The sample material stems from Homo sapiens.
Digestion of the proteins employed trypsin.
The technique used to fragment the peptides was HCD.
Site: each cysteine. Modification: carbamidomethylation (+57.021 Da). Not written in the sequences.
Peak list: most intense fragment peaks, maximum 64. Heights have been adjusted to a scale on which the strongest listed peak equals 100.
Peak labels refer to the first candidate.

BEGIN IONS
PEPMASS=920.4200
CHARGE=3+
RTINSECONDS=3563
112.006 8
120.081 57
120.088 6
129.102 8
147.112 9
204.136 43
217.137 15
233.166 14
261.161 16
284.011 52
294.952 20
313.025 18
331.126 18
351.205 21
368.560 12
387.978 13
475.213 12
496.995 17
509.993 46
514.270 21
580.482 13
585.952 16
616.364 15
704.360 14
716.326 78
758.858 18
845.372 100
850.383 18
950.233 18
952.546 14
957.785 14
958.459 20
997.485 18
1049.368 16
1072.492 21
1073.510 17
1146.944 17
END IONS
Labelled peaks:
147.112: y1+ +K
204.136: y2+ +G
351.205: y3+ +F
514.270: y4+ +Y
716.326: y6+ +SD
845.372: y7+ +E
958.459: y8+ +L
1072.492: y9+ +N
261.161: b2+ +FI
704.360: b6+
129.102: y1-H2O+
997.485: b8-NH3+
233.166: a2+
331.126: internal DNT
120.081: imm(F)
Peptide call: FIDNTLYFIAEDDENLESDYFGK isolated at M+1 (highly likely, 85%)
Modifications: none
Chemical formula: C126H176N26O44
Theoretical neutral mass: 2757.2334 Da
Explained intensity: 54%
Backbone bonds with an ion: 10 of 22
Measured neutral mass: 2758.238 Da (M+1 peak)
Order taken from the database: F1-I2, D3-L6, Y7-E14, S18-D19